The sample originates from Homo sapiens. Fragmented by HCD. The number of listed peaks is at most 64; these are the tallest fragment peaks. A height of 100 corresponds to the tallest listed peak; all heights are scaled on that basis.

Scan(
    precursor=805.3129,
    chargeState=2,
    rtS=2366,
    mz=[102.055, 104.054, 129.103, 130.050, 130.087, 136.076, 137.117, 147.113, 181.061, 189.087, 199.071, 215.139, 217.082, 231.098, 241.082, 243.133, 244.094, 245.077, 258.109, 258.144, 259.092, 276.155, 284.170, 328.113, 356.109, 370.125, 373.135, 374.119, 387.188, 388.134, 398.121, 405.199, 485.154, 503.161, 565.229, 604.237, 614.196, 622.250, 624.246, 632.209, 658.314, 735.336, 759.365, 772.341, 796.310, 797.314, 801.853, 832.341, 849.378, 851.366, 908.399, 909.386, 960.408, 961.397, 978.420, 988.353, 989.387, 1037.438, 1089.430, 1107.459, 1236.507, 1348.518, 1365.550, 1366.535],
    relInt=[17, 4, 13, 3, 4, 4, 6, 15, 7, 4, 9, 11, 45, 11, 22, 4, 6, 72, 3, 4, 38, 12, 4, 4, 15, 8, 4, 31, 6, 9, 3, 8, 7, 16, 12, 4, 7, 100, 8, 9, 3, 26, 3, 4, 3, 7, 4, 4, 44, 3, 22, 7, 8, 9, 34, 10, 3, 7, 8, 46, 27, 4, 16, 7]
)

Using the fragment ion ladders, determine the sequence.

With m/z 805.3129 and charge 2+, the precursor has a neutral mass of 1608.611 Da.

The y-ion series, read from the C-terminus, with a start of 19.018 (water plus a proton):
y1 147.113: +128.095 = K
y2 276.155: +129.042 = E
y3 405.199: +129.044 = E
y4 565.229: +160.030 = C(+57.02)
y5 622.250: +57.021 = G
y6 735.336: +113.086 = L/I
y7 849.378: +114.042 = N
y8 978.420: +129.042 = E
y9 1107.459: +129.039 = E
y10 1236.507: +129.048 = E
y11 1365.550: +129.043 = E
Step from the final y ion to the whole peptide (MH+): 244.07 = a gap that could be D + E, or M(+15.99) + P

b series (read from the N-terminus; start 1.007, a proton):
b2 245.077: +244.070 = a gap that could be D + E, or M(+15.99) + P
b3 374.119: +129.042 = E
b4 503.161: +129.042 = E
b5 632.209: +129.048 = E

These singly charged ions give only part of the sequence: (244.070 Da)EEEENLGC(cam)EEK. Any L could be I.

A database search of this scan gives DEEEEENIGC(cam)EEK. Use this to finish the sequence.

Gap 244.070 -> DE (244.070)
Total: 1608.610 Da calculated, 1608.611 Da from the precursor.

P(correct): 99%
Assigned peaks: 102.055 [immonium E]; 129.103 [y1-H2O]; 130.087 [y1-NH3]; 147.113 [y1]; 217.082 [a2]; 231.098 [internal EE-CO]; 241.082 [internal EE-H2O]; 244.094 [internal EN]; 245.077 [b2]; 258.144 [y2-H2O]; 259.092 [internal EE]; 276.155 [y2]; 356.109 [b3-H2O]; 370.125 [internal EEE-H2O]; 373.135 [internal EEN]; 374.119 [b3]; 387.188 [y3-H2O]; 388.134 [internal EEE]; 405.199 [y3]; 485.154 [b4-H2O]; 503.161 [b4]; 565.229 [y4]; 604.237 [y5-H2O]; 614.196 [b5-H2O]; 622.250 [y5]; 632.209 [b5]; 735.336 [y6]; 796.310 [precursor-H2O++]; 849.378 [y7]; 960.408 [y8-H2O]; 961.397 [y8-NH3]; 978.420 [y8]; 1107.459 [y9]; 1236.507 [y10]; 1348.518 [y11-NH3]; 1365.550 [y11]